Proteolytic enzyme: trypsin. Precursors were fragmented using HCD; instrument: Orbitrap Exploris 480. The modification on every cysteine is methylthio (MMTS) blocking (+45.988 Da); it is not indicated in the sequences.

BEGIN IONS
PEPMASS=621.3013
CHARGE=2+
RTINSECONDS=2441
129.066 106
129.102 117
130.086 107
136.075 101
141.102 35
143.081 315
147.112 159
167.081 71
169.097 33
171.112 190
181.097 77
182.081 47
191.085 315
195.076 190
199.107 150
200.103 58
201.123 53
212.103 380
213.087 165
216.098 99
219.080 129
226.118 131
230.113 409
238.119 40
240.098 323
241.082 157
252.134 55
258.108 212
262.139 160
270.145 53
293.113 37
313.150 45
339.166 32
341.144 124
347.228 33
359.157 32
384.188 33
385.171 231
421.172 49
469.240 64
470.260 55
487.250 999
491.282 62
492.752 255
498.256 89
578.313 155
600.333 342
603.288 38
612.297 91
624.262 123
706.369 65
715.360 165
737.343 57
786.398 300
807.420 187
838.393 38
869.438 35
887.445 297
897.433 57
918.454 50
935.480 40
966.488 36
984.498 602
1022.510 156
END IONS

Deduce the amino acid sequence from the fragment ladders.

The neutral mass calculated from the precursor m/z 621.3013 and charge 2+ is 1240.588 Da.

Reading the y ions from the C-terminus, with water plus a proton (19.018) as the start:
y1 147.112: +128.094 = K
y2 262.139: +115.027 = D
y4 487.250: +225.111 = tentatively P + Q, order unknown
y5 600.333: +113.083 = L/I
y6 715.360: +115.027 = D
y7 786.398: +71.038 = A
y8 887.445: +101.047 = T
y9 984.498: +97.053 = P
Last y ion to MH+: 257.10 = tentatively A + W, or E + Q, order unknown

So far the sequence reads [257.10 Da]PTADL[225.111 Da]DK, with masses in place of the unread parts. L = Leu or Ile.

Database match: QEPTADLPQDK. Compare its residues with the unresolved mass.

The gap of 257.10 is QE, calculated 257.101.
The gap of 225.111 is PQ, calculated 225.111.
Calculated mass 1240.594 Da; observed 1240.588 Da.

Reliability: confident, 99%
Assigned peaks:
* 487.250 = y4
* 984.498 = y9
* 230.113 = a2
* 600.333 = y5
* 240.098 = b2-H2O
* 786.398 = y7
* 887.445 = y8
* 492.752 = y9++
* 385.171 = PTAD internal
* 258.108 = b2
* 171.112 = PT-CO internal
* 715.360 = y6
* 262.139 = y2
* 147.112 = y1
* 241.082 = b2-NH3
* 199.107 = PT internal
* 226.118 = PQ internal
* 341.144 = PQD internal
* 624.262 = b6-H2O
* 129.102 = y1-H2O
* 130.086 = y1-NH3
* 612.297 = parent-H2O++
* 498.256 = PTADL internal
* 181.097 = PT-H2O internal
* 469.240 = y4-H2O
* 737.343 = b7-H2O
* 252.134 = PTA-H2O internal
* 270.145 = PTA internal
* 966.488 = y9-H2O
* 869.438 = y8-H2O